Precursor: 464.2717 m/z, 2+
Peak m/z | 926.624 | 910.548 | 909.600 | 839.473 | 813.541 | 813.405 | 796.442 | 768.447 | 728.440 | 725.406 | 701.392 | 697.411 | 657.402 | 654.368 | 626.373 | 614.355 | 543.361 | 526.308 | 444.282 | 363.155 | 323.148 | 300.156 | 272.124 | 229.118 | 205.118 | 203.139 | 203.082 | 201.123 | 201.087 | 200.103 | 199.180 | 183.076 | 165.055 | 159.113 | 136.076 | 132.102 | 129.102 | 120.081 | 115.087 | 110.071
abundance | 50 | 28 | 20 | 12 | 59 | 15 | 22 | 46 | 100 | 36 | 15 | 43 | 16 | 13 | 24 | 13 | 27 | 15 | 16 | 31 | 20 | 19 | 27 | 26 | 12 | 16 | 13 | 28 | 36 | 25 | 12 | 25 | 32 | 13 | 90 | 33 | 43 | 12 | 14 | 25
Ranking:
* AQAARGVAAL: confident
Molecular formula: C39H70N14O12
Share of listed intensity explained: 37%
Bond coverage: 5 of 9
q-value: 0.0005
Precursor neutral mass: 926.529 Da
Residues the ladder does not order: A1-Q2, A4-V7
What each peak is: y1 (132.102) | b2-NH3 (183.076) | b2 (200.103) | y2 (203.139) | a7 (626.373) | b7 (654.368) | y7 (657.402) | a8 (697.411) | b8 (725.406) | y8 (728.440) | a9 (768.447) | b9 (796.442) | y9-NH3 (839.473)

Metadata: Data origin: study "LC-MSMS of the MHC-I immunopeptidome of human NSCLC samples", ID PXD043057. Biological source: Homo sapiens. Conditions of this sample: material: lung tumor tissue; clinical group: non-small cell lung carcinoma; extract: MHC class I immunoprecipitation (W6/32), eluted peptides. No protease was added before measurement. For these measurements the instrument was orbitrap.